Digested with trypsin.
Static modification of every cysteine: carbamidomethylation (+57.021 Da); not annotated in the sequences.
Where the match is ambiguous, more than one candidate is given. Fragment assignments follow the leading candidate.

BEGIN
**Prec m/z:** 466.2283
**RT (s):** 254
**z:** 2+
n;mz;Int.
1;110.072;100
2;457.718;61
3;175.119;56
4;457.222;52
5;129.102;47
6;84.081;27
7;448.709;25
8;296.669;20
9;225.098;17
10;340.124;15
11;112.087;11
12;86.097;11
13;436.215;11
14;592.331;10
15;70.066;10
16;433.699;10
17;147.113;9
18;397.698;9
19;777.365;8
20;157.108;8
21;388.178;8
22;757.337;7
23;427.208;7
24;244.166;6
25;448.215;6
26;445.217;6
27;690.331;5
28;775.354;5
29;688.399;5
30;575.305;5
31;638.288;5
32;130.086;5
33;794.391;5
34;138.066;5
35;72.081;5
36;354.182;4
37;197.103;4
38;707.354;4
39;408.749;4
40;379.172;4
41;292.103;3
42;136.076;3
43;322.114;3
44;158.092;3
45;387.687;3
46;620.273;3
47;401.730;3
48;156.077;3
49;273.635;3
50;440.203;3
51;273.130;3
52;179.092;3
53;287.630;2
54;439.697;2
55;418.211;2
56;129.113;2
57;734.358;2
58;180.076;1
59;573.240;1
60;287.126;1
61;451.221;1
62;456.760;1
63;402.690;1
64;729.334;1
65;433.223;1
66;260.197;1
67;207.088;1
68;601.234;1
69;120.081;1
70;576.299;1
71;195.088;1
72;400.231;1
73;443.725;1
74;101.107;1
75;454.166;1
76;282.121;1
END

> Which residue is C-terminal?
Arginine, symbol R.

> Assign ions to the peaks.
175.119: y1 +R
592.331: y4 +NFR
296.669: y4 2+
707.354: y5 +D
354.182: y5 2+
794.391: y6 +S
397.698: y6 2+
225.098: b2 +HS
340.124: b3 +D
454.166: b4 +N
601.234: b5 +F
757.337: b6 +R
379.172: b6 2+
157.108: y1-H2O
158.092: y1-NH3
575.305: y4-NH3
690.331: y5-NH3
777.365: y6-NH3
207.088: b2-H2O
322.114: b3-H2O
197.103: a2
573.240: a5
457.222: precursor-H2O 2+
457.718: precursor-NH3 2+
110.072: imm. H
112.087: imm. R-NH3
120.081: imm. F
129.113: imm. R

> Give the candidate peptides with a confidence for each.
HSDNFRR
How sure: near certain, 99%

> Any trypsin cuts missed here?
1 (after R6).

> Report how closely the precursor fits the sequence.
Against the calculated m/z of 466.2283, the error is 0.0 ppm.